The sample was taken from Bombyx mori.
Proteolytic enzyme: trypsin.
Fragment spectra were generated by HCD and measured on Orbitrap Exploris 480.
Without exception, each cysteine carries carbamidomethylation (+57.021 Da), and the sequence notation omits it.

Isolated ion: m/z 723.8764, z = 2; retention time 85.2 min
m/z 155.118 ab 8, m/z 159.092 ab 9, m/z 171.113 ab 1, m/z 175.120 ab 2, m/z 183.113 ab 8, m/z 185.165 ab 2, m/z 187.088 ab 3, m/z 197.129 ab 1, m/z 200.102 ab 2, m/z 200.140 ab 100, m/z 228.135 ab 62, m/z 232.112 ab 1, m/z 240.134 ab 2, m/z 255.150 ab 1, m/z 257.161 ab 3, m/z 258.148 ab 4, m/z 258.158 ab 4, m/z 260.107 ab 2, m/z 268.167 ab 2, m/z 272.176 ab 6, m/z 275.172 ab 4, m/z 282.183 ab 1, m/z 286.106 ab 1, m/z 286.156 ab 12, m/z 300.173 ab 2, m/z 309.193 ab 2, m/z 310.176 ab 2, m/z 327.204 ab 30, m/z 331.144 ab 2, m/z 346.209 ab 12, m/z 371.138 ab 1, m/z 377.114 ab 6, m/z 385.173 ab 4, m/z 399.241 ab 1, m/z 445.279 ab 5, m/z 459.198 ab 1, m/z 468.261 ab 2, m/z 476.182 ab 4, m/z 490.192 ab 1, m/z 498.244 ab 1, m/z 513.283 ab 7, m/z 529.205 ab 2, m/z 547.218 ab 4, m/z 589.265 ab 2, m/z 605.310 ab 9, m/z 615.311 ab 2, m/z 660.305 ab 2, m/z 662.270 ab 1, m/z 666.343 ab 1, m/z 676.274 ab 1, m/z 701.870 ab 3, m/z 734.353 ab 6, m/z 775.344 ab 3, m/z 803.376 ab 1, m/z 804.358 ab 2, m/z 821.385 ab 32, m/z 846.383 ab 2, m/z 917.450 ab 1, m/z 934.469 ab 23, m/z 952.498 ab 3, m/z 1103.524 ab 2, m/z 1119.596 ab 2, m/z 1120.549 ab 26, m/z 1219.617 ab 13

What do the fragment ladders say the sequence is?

Precursor at m/z 723.8764 and 2+, hence neutral mass 1445.738 Da.

Series: y; read from: C-terminus; start: water plus a proton (19.018):
y2 275.172: +256.154 = a gap (could be K + Q, in either order)
y3 346.209: +71.037 = A
y4 445.279: +99.070 = V
y5 605.310: +160.031 = C(+57.02)
y6 734.353: +129.043 = E
y7 821.385: +87.032 = S
y8 934.469: +113.084 = L/I
y9 1120.549: +186.080 = W
y10 1219.617: +99.068 = V
Subtracting the last y ion from MH+: 227.13 = a gap (could be A + R, or L/I + N, or Q + V, in either order)

b series from the N-terminal end, starting value H+ (1.007):
b2 228.135: +227.128 = a gap (could be A + R, or L/I + N, or Q + V, in either order)
b3 327.204: +99.069 = V
b4 513.283: +186.079 = W

That gives {227.128}VWLSECVA{256.154}; these steps do not settle the rest. Leu and Ile weigh the same, so both are written L.

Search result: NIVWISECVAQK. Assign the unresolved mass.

NI weighs 227.127, for the gap of 227.128.
QK weighs 256.154, for the gap of 256.154.
The whole peptide comes to 1445.734 Da, against 1445.738 measured.

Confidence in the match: 99%
Fragment matches:
275.172 y2
346.209 y3
445.279 y4
605.310 y5
734.353 y6
821.385 y7
934.469 y8
1120.549 y9
1219.617 y10
228.135 b2
327.204 b3
513.283 b4
257.161 y2-18
258.148 y2-17
803.376 y7-18
804.358 y7-17
917.450 y8-17
1103.524 y9-17
309.193 b3-18
310.176 b3-17
200.140 a2
171.113 int(VA)
200.102 int(AQ)
232.112 int(CV-28)
260.107 int(CV)
272.176 int(WI-28)
286.156 int(VW)
300.173 int(WI)
331.144 int(CVA)
377.114 int(SEC)
399.241 int(IVW)
476.182 int(SECV)
159.092 W immonium